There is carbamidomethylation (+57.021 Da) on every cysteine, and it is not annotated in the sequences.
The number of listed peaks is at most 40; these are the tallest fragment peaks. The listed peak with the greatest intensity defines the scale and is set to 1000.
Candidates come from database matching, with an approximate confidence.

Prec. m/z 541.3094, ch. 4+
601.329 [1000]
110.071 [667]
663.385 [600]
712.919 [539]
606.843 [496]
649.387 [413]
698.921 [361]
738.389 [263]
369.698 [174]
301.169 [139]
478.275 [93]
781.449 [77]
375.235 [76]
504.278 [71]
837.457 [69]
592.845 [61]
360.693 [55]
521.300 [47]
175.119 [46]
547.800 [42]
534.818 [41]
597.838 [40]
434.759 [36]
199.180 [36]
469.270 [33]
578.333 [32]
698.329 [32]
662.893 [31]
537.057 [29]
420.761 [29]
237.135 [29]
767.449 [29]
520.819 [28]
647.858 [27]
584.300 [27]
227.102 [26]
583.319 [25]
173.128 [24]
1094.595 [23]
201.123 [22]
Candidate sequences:
#1 RRAGLGSGLSLSGLVHPELSR: 0.99
Modifications: none | Formula: C92H160N32O28 | Error: +0.2 ppm | Explained intensity: 83% | Source protein: Very long-chain specific acyl-CoA dehydrogenase, mitochondrial (ACADVL, P49748) | Observed mass: 2161.208 Da
What each peak is: 601.329 y5; 110.071 H immonium; 663.385 b14^2+; 712.919 b15^2+; 606.843 b13^2+; 738.389 y6; 369.698 y6^2+; 301.169 y5^2+; 478.275 b10^2+; 781.449 b16^2+; 375.235 y3; 504.278 y4; 837.457 y7; 360.693 y6-H2O^2+; 521.300 b16^3+; 175.119 y1; 547.800 y10^2+; 534.818 b11^2+; 597.838 b13-H2O^2+; 434.759 b9^2+; 469.270 b10-H2O^2+; 578.333 b12^2+; 537.057 parent-NH3^4+; 237.135 int(VH); 647.858 y12^2+; 584.300 y5-NH3; 227.102 int(PE); 583.319 y5-H2O; 173.128 int(LS-CO); 1094.595 y10; 201.123 int(LS)

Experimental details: Biological source: Homo sapiens. Conditions of this sample: material: right atrium biopsy; clinical group: mitral valve regurgitation; fraction: 7. Digestion protease: trypsin. Spectra were acquired by HCD fragmentation; the instrument was Q Exactive.